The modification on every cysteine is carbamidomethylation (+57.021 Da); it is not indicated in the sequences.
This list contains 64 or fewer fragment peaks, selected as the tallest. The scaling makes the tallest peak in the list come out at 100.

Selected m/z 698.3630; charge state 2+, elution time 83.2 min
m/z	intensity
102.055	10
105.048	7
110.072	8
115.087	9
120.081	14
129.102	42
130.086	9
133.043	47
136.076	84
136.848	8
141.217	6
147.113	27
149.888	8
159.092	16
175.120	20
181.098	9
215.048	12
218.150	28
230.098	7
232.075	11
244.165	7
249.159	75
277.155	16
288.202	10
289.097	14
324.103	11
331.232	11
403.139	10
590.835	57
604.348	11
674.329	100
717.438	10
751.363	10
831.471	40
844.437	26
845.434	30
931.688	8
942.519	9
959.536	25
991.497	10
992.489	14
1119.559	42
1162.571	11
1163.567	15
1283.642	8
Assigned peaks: 147.113: y1, 218.150: y2, 331.232: y3, 604.348: y5, 717.438: y6, 831.471: y7, 959.536: y8, 1119.559: y9, 277.155: b2, 129.102: y1-H2O, 130.086: y1-NH3, 942.519: y8-NH3, 249.159: a2, 324.103: int(YC), 133.043: Imm-C(cam), 136.076: Imm-Y
Peptide matches: {"IYCQNLCLLAK": "very strong"}
Modified residues: only the fixed ones
Chemical formula: C61H102N16O17S2
Calculated mass: 1394.7050 Da
Share of listed intensity explained: 51%
Backbone bonds with an ion: 8 of 10
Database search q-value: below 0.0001
Probably co-isolated: ACGNFGIPCELR (2+, m/z 697.32): 175.120: y1, 232.075: b2, 288.202: y2, 289.097: b3, 403.139: b4, 674.329: y5, 844.437: y7, 991.497: y8, 1162.571: y10

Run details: Sample source (organism): Mus musculus. Sample details: strain: LLCsr; tumor type: lung cancer; extract: membrane-enriched fraction. The protease used was trypsin. Acquired on Q Exactive with HCD.